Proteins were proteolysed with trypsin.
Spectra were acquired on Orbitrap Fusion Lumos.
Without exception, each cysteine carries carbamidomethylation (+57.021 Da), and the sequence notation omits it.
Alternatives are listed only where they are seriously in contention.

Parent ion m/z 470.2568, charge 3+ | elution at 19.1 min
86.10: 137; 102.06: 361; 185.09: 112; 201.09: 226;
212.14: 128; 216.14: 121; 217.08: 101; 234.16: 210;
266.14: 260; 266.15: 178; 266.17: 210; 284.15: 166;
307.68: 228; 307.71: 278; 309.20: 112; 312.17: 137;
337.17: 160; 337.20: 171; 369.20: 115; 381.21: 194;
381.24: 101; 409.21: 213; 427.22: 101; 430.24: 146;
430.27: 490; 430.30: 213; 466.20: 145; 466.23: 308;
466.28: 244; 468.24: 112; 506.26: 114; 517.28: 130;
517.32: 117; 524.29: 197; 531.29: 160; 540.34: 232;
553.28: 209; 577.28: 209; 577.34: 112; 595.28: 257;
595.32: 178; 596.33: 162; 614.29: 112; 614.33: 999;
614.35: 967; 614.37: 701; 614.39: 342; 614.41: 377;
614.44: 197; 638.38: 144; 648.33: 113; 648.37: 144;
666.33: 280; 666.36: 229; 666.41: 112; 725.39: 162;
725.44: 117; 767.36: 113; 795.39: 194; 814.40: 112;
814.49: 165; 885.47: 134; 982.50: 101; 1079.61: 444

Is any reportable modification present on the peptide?
No, none to report.

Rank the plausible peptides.
ESLPPAAEPSPVSK (99%)

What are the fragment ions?
430.27 is y4; 517.28 is y5; 614.35 is y6; 307.68 is y6 2+; 885.47 is y9; 982.50 is y10; 1079.61 is y11; 217.08 is b2; 427.22 is b4; 524.29 is b5; 595.32 is b6; 666.36 is b7; 795.39 is b8; 596.33 is y6-H2O; 725.39 is y7-H2O; 531.29 is y11-H2O 2+; 409.21 is b4-H2O; 506.26 is b5-H2O; 577.28 is b6-H2O; 648.33 is b7-H2O; 102.06 is a1; 266.15 is internal-PPA; 381.21 is internal-PSPV; 466.23 is internal-PPAAE

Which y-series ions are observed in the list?
y4, y5, y6, y9, y10 and y11.

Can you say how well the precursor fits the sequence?
With a calculated m/z of 470.2488, the error comes to +17.0 ppm.